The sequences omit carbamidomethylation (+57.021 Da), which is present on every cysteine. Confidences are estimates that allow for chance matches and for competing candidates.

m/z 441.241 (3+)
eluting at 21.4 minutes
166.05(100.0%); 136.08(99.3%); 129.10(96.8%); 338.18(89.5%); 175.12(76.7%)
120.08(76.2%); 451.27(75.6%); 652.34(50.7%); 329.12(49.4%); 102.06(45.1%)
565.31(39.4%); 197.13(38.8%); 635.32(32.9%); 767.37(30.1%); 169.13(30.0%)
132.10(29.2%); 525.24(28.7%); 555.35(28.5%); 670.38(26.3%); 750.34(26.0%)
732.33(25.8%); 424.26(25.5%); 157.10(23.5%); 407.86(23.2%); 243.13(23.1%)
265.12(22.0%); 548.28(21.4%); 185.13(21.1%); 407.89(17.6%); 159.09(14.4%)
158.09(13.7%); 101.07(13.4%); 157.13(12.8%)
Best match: KALELDSNLYR
Estimated confidence: 0.99
Alternative assignments: none close
Modifications: none | Theoretical neutral mass: 1320.7038 Da | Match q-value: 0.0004 | Source protein: Myosin-9 (MYH9, P35579) | Location: 745-755 | Species: Homo sapiens | Observed mass: 1320.701 Da | Cleavage: one end was not made by the enzyme
Annotation: 102.06 [immonium E]; 136.08 [immonium Y]; 157.13 [int(AL-CO)]; 158.09 [y1-NH3]; 175.12 [y1]; 185.13 [int(AL)]; 243.13 [int(LE)]; 338.18 [y2]; 424.26 [b4-H2O]; 451.27 [y3]; 548.28 [y4-NH3]; 555.35 [b5]; 565.31 [y4]; 635.32 [y5-NH3]; 652.34 [y5]; 670.38 [b6]; 750.34 [y6-NH3]; 767.37 [y6]

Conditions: This one is from Homo sapiens. Enzyme: trypsin. The experiment used Q Exactive as its mass spectrometer.